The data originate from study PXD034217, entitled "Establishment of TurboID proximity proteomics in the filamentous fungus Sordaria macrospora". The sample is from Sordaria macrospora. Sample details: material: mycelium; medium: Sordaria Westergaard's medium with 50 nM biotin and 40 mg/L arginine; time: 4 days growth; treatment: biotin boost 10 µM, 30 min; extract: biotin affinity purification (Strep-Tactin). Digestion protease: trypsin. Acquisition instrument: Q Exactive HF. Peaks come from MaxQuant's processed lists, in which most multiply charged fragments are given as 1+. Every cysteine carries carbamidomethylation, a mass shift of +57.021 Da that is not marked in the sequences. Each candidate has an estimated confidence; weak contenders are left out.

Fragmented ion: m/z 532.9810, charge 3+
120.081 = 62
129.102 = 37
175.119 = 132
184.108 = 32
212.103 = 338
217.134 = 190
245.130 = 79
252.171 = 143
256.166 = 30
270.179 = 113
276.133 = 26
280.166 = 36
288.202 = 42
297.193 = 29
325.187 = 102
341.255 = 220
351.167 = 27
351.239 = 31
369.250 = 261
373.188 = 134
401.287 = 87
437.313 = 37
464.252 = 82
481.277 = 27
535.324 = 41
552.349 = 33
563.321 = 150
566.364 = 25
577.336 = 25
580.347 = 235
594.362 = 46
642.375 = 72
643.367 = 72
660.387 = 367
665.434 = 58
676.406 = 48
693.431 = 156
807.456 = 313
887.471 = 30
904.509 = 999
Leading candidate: [+27.9949]-KLVPNIPFQMLLR (prob. 80%)
Precursor neutral mass: 1595.921 Da
Interpreted peaks:
120.081 = 62 immonium F
129.102 = 37 a1
175.119 = 132 y1
184.108 = 32 internal-PN-28
212.103 = 338 internal-PN
217.134 = 190 internal-PF-28
245.130 = 79 internal-PF
252.171 = 143 b2-18
256.166 = 30 n/a
270.179 = 113 b2
276.133 = 26 internal-FQ
280.166 = 36 n/a
288.202 = 42 y2
297.193 = 29 n/a
325.187 = 102 internal-PNI
341.255 = 220 a3
351.167 = 27 n/a
351.239 = 31 b3-18
369.250 = 261 b3
373.188 = 134 internal-PFQ
401.287 = 87 y3
437.313 = 37 n/a
464.252 = 82 n/a
481.277 = 27 n/a
535.324 = 41 n/a
552.349 = 33 a5
563.321 = 150 b5-17
566.364 = 25 n/a
577.336 = 25 n/a
580.347 = 235 b5
594.362 = 46 n/a
642.375 = 72 n/a
643.367 = 72 n/a
660.387 = 367 y5
665.434 = 58 a6
676.406 = 48 b6-17
693.431 = 156 b6
807.456 = 313 y6
887.471 = 30 n/a
904.509 = 999 y7